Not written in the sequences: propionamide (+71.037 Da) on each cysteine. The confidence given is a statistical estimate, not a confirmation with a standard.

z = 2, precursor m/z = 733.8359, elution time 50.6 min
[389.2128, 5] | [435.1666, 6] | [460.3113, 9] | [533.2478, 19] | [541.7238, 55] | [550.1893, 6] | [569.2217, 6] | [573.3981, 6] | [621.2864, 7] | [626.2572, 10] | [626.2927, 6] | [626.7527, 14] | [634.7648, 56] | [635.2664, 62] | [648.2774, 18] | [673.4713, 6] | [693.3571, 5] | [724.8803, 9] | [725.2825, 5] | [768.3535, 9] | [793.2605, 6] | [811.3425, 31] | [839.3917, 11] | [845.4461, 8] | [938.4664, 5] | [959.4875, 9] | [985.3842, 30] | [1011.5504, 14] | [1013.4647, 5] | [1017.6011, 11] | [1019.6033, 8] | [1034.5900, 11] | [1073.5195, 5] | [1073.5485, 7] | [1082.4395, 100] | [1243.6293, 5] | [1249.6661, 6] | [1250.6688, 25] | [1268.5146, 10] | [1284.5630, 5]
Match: VVWPCYDSCPR
Assignment confidence: almost certain
Mods: only the fixed ones | Error: +6.1 ppm | Matched intensity: 63% | Protein match: Myotubularin-related protein 5 (SBF1, O95248) | Position in protein: 1635-1645 | Protein's organism: Homo sapiens | Stretches of unproven order: S8-R11
Identified fragments: [(533.2478, "y4"), (648.2774, "y5"), (811.3425, "y6"), (985.3842, "y7"), (1082.4395, "y8"), (541.7238, "y8^2"), (1268.5146, "y9"), (634.7648, "y9^2"), (626.2572, "y9-17^2"), (435.1666, "internal PCY"), (635.2664, "y9^2 iso1")]

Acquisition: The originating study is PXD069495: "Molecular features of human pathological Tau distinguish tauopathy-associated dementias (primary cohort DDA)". Material from Homo sapiens was analysed. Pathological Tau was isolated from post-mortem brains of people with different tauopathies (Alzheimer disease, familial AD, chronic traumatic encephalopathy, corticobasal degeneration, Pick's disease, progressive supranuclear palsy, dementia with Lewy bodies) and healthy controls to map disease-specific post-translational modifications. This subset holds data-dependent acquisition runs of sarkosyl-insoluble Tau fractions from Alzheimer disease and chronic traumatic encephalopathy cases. Sample details: material: cerebral cortex; clinical group: chronic traumatic encephalopathy; extract: sarkosyl-insoluble fraction. The digestion used trypsin. The instrument in this experiment was timsTOF Pro.